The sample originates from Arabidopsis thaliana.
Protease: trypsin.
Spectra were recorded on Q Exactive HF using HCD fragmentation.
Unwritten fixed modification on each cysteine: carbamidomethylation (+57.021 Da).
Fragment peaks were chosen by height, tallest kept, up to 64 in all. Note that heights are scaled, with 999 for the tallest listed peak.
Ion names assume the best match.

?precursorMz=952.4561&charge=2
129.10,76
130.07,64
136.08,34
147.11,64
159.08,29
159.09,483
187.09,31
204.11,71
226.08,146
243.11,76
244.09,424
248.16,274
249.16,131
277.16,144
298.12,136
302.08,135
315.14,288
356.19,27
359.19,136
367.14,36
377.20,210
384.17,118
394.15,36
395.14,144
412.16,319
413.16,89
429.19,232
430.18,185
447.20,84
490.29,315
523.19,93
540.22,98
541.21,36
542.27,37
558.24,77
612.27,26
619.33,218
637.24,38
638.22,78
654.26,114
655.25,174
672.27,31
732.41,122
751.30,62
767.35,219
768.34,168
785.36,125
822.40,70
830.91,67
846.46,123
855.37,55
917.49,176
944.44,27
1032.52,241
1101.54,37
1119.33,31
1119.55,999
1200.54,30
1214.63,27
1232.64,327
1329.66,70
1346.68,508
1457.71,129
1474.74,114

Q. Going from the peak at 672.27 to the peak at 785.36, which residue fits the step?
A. They sit 113.09 apart, and that matches leucine or isoleucine (L/I) (residue mass 113.08).

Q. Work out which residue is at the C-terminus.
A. The residue is lysine (K).

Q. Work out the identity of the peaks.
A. 129.10 (y1-H2O+) | 147.11 (y1+) | 159.09 (W immonium) | 226.08 (b2-H2O+) | 243.11 (int. QN) | 244.09 (b2+) | 248.16 (y2+) | 315.14 (int. WQ) | 356.19 (int. QNL) | 359.19 (y3-H2O+) | 377.20 (y3+) | 412.16 (b3-H2O+) | 429.19 (int. NWQ) | 430.18 (b3+) | 490.29 (y4+) | 540.22 (b4-H2O+) | 542.27 (int. WQNL) | 558.24 (b4+) | 619.33 (y5+) | 654.26 (b5-H2O+) | 655.25 (b5-NH3+) | 672.27 (b5+) | 732.41 (y6+) | 767.35 (b6-H2O+) | 785.36 (b6+) | 822.40 (y14-NH3++) | 830.91 (y14++) | 846.46 (y7+) | 855.37 (b7-NH3+) | 917.49 (y8+) | 1032.52 (y9+) | 1101.54 (y10-H2O+) | 1119.55 (y10+) | 1214.63 (y11-H2O+) | 1232.64 (y11+) | 1329.66 (y12-NH3+) | 1346.68 (y12+) | 1457.71 (y13-NH3+) | 1474.74 (y13+)

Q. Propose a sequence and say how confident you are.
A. ENWQNLSDANLELETK (very strong)

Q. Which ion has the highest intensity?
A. The peak at m/z 1119.55 is the ion y10+, which here means the last 10 residues (SDANLELETK), charge 1+.

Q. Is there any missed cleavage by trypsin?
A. No.

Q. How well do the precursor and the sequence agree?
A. Since the calculated m/z is 952.4552, the error works out to +0.9 ppm.

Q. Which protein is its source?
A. Phosphomevalonate kinase, peroxisomal (PMK, Q9C6T1), residues 332 to 347; it is shared, with other genes numbering 1.